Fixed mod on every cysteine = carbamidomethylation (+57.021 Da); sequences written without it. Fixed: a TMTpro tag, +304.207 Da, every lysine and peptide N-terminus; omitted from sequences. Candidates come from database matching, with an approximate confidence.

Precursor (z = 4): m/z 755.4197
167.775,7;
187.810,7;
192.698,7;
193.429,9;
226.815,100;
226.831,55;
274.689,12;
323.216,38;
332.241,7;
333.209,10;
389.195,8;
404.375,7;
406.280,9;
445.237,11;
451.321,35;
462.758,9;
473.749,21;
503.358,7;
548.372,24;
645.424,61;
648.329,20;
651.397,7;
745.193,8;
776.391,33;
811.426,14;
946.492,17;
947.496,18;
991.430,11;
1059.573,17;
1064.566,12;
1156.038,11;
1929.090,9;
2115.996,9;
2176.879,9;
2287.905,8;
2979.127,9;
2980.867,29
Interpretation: NNDQIGLLLFSDQVEHFVPPK
Conf.: very likely, 90%
Alternative assignments: none found
Elemental formula: C126[13C]14H218N30[15N]4O39 | Calculated mass: 3017.6472 Da | Intensity explained: 42% | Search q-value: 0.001 | From protein: DUF58 domain-containing protein (Bd2796, Q6MJI1) | Protein positions: 117-137 | Neutral mass: 3017.650 Da | Stretches of unproven order: N1-D3, I5-G6, L8-H16, F17-V18
Interpreted peaks: 274.689 (y2²⁺), 323.216 (y3²⁺), 451.321 (y1), 548.372 (y2), 645.424 (y3), 648.329 (b3), 776.391 (b4), 946.492 (b6), 947.496 (b6 13C), 1059.573 (b7), 1064.566 (b16²⁺)

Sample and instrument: The sample under study is from Bdellovibrio bacteriovorus HD100. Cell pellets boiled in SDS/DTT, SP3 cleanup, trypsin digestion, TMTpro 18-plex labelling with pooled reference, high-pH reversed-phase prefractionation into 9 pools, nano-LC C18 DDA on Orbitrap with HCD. The sample: strain: HD100 and K-12 MG1655; material: cell pellet; genotype: wild type; medium: Ca/HEPES buffer. Proteolytic enzyme: trypsin. The measurements were made on Orbitrap Fusion Lumos.